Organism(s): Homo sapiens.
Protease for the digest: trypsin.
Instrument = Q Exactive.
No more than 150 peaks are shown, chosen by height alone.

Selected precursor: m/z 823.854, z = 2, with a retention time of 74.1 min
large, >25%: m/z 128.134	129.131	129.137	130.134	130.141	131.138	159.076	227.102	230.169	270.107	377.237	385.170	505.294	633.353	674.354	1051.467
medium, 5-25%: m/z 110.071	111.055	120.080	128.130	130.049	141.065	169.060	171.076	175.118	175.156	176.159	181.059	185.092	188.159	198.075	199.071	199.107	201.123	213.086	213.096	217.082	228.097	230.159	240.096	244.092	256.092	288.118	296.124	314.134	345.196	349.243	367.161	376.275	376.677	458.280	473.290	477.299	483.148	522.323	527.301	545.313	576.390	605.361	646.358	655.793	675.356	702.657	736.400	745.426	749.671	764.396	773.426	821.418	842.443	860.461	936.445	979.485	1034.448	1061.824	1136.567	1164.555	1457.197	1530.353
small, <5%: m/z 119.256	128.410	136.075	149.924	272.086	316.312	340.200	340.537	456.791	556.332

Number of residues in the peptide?
12 amino acid residues.

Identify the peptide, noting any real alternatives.
1. [TMT6plex]-FQQMGDDLPES[Phospho]A, probability 99%

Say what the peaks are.
120.08: immonium F | 128.13: tag reporter | 128.13: tag reporter | 129.13: tag reporter | 129.14: tag reporter | 130.13: tag reporter | 130.14: tag reporter | 131.14: tag reporter | 159.08: y2-H3PO4 | 230.17: cleaved tag | 288.12: y3-H3PO4 | 349.24: a1 | 377.24: b1 | 385.17: y4-H3PO4 | 477.30: a2 | 483.15: y4 | 505.29: b2 | 605.36: a3 | 633.35: b3 | 736.40: a4 | 764.40: b4 | 821.42: b5 | 936.45: b6 | 1034.45: b7-NH3 | 1051.47: b7 | 1164.56: b8

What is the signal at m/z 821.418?
m/z 821.418, ion b5, the first 5 residues (FQQMG), charge 1+.

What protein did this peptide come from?
mRNA turnover protein 4 homolog (MRTO4, Q9UKD2), residues 215 to 226.

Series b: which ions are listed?
b1, b2, b3, b4, b5, b6, b7 and b8.